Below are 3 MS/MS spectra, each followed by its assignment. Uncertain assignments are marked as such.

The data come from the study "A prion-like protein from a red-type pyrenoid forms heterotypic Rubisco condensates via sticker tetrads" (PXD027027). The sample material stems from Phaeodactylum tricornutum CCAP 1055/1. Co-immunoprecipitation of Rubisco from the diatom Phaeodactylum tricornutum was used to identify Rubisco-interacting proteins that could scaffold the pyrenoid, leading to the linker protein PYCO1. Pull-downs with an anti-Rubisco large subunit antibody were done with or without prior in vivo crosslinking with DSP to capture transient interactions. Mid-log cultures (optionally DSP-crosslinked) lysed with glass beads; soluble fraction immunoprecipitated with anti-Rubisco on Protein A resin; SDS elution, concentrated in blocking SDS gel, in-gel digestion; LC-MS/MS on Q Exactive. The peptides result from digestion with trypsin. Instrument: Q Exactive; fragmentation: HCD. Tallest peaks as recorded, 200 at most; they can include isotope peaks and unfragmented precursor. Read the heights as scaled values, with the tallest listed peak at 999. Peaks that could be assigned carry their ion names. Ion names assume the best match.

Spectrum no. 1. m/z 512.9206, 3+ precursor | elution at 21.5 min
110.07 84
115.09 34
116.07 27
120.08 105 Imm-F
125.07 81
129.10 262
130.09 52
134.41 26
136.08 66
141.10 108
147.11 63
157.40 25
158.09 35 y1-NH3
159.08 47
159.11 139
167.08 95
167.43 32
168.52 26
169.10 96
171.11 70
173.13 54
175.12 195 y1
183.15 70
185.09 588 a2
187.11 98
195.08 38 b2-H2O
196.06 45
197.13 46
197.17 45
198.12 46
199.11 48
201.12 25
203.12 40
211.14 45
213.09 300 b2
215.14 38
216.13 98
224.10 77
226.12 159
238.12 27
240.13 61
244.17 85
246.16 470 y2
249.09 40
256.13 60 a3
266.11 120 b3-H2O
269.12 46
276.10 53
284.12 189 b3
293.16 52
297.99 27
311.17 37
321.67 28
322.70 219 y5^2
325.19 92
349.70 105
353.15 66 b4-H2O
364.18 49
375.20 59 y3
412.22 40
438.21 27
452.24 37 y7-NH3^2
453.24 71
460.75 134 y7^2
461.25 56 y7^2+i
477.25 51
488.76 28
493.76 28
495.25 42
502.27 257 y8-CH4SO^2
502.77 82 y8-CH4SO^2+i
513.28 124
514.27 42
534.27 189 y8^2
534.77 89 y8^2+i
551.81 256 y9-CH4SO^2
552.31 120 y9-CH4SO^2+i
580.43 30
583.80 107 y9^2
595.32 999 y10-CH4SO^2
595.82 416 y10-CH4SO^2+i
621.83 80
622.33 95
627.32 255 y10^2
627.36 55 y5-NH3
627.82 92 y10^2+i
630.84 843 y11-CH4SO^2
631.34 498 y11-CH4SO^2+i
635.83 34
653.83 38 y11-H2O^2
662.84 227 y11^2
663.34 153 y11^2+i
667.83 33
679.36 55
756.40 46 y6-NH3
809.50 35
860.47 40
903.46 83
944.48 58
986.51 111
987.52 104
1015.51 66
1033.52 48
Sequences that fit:
  DPASVM(+15.99)FELREAR (confidence 99%)
Explained intensity: 63% | Order not shown by the fragments: D1-P2, F7-E8, L9-R10

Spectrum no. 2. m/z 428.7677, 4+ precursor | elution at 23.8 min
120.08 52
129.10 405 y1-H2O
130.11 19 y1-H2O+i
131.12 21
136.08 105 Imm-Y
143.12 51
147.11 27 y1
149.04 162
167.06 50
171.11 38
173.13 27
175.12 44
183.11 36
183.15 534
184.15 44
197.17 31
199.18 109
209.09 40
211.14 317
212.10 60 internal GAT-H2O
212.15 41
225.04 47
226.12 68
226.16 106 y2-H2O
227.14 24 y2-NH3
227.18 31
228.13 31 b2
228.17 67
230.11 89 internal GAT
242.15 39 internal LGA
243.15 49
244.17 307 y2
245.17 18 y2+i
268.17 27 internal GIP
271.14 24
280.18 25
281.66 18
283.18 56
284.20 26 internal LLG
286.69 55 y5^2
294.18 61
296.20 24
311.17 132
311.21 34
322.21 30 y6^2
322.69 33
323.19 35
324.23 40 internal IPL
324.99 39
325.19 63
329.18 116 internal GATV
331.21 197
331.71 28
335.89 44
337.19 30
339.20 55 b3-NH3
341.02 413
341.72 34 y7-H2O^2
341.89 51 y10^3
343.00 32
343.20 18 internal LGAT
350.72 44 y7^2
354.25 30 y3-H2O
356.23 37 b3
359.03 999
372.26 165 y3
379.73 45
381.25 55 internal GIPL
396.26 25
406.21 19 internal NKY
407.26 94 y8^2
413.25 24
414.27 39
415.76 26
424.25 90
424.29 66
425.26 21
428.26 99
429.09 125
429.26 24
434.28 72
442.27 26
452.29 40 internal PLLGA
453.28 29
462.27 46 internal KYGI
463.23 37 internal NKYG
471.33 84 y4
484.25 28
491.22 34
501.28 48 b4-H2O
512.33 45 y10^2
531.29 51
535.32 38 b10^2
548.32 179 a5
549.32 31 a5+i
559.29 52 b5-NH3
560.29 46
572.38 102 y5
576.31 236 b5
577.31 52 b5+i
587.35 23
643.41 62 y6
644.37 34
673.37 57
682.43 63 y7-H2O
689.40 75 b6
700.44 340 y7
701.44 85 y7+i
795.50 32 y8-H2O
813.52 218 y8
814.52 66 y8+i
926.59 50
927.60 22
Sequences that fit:
  LNKYGIPLLGATVKPK (confidence 99%)
Explained intensity: 44% | Order not shown by the fragments: L1-N2, Y4-G5, P7-L8

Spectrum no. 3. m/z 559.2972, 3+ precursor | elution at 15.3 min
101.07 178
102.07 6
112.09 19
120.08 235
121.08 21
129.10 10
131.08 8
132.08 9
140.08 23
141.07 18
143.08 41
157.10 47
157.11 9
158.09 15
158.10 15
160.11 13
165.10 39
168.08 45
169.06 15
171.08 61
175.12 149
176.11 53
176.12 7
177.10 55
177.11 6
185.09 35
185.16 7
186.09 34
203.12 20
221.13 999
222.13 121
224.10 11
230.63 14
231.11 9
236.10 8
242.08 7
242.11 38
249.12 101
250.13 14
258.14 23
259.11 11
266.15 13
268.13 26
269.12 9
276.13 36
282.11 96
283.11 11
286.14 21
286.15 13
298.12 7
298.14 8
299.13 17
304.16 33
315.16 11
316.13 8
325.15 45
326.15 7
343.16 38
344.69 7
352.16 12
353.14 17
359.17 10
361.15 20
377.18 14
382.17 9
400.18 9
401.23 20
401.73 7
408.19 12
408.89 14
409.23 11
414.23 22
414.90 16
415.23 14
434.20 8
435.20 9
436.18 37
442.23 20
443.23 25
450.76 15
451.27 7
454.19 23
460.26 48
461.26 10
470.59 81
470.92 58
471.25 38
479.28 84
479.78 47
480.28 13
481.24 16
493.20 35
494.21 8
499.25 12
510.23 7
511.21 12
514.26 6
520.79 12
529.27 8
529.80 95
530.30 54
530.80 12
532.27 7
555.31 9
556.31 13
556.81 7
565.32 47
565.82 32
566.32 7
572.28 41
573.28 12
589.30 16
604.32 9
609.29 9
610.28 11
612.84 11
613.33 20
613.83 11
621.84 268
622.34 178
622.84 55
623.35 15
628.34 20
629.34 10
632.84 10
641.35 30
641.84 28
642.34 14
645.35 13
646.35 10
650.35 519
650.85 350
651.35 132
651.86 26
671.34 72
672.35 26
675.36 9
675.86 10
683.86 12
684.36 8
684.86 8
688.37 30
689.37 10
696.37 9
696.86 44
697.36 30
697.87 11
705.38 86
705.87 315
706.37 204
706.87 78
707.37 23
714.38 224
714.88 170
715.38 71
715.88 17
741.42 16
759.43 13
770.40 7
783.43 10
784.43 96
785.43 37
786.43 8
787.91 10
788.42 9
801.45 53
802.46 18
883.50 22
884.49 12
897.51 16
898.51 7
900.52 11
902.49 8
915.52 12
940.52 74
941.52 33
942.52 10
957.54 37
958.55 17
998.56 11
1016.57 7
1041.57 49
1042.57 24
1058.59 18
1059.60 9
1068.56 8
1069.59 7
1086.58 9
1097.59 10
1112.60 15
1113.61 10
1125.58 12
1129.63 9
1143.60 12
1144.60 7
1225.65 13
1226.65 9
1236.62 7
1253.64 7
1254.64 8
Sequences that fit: unassigned